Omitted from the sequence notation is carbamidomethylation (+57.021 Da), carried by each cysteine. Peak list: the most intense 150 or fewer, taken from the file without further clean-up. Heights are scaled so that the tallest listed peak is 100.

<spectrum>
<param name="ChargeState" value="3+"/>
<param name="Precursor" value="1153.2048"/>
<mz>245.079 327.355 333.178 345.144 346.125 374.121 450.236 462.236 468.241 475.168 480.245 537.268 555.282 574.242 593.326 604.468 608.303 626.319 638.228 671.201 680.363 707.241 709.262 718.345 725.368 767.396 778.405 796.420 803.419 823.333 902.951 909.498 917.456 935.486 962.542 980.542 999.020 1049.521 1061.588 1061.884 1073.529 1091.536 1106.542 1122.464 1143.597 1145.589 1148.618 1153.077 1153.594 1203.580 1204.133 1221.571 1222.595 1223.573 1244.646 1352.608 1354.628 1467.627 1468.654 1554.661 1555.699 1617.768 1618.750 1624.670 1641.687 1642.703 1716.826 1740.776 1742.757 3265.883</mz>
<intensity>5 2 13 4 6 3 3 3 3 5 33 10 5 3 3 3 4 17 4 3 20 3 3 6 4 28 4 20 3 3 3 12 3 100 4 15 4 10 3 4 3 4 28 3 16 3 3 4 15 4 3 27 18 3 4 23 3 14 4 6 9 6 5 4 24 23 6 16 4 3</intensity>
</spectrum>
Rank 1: ASEGPLAGILAYTEDEVVSSDMN[Deamidated]GNPASSIFDAK selected as M+1
Confidence in the match: 0.90
Modifications: deamidation on N23
Elemental formula: C148H230N36O57S
Monoisotopic mass: 3455.5926 Da
Matched intensity: 81%
Bonds covered: 23 of 33
From protein: Glyceraldehyde-3-phosphate dehydrogenase (GPD, Q8WZN0)
Location: 264-297
Protein's organism: Sordaria macrospora
Precursor neutral mass: 3456.593 Da (M+1 peak)
Residues whose order the peaks leave open: A1-G4, P5-L6, G8-I9, E14-E16, P26-A27, D32-K34
What each peak is:
245.079,internal ED
333.178,y3
345.144,b4
346.125,internal TED
374.121,internal EDE
462.236,y4-H2O
468.241,y9 2+
475.168,internal TEDE
480.245,y4
537.268,b6-H2O
555.282,b6
593.326,y5
608.303,b7-H2O
626.319,b7
680.363,y6
767.396,y7
778.405,b9-H2O
796.420,b9
909.498,b10
917.456,y9-H2O
935.486,y9
962.542,b11-H2O
980.542,b11
1049.521,y10
1106.542,y11
1143.597,b12
1203.580,y12-H2O
1221.571,y12
1244.646,b13
1352.608,y13
1467.627,y14
1468.654,y14 isotope
1554.661,y15
1617.768,b16
1618.750,b16 isotope
1624.670,y16-NH3
1641.687,y16
1642.703,y16 isotope
1716.826,b17
1740.776,y17

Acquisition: Species of origin: Sordaria macrospora. Experimental condition: material: mycelium; medium: biomalt maize medium (BMM), liquid; time: 3 days growth; extract: anti-TagRFP-T pulldown, in-gel tryptic digest. Digestion was done with trypsin. Measurements were performed with Q Exactive HF as the instrument. Where isotope peaks gave a fragment's charge, it was converted to its singly charged m/z.